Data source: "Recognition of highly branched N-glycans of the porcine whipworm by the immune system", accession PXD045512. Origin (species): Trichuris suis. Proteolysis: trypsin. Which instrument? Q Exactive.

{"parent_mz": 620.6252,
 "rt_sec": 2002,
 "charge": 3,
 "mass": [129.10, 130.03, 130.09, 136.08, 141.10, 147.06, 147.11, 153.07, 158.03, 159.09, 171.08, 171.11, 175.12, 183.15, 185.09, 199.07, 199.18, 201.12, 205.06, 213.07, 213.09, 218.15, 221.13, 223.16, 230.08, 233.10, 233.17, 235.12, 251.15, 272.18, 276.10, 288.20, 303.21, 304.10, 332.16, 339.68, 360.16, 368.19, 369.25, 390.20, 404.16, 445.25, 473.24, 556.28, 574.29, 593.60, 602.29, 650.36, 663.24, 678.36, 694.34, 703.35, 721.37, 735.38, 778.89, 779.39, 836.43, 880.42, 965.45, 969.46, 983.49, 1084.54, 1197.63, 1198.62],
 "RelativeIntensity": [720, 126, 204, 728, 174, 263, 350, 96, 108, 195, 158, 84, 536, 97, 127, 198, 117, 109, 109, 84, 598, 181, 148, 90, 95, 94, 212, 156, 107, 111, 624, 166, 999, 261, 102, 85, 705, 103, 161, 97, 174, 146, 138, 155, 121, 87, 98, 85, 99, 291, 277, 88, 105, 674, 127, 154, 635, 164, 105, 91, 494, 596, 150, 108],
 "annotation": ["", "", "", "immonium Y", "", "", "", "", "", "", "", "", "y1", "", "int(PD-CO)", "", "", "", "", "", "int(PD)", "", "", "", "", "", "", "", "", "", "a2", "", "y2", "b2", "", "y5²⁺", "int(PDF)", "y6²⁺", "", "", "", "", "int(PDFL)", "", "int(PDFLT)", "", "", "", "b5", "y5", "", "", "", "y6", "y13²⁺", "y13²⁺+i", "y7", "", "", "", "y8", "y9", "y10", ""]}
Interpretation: C(cam)E(me)PDFLTFTGPYDKR
Assignment confidence: 0.90
Molecular formula: C84H122N20O26S
Cleavages seen: 9 of 14
Source protein: Major sperm protein (M513_10779, A0A085MYI8)
Location: 9-23
Species: Trichuris suis
Observed mass: 1858.854 Da
Order taken from the database: C1-E2, P3-F5, P11-D13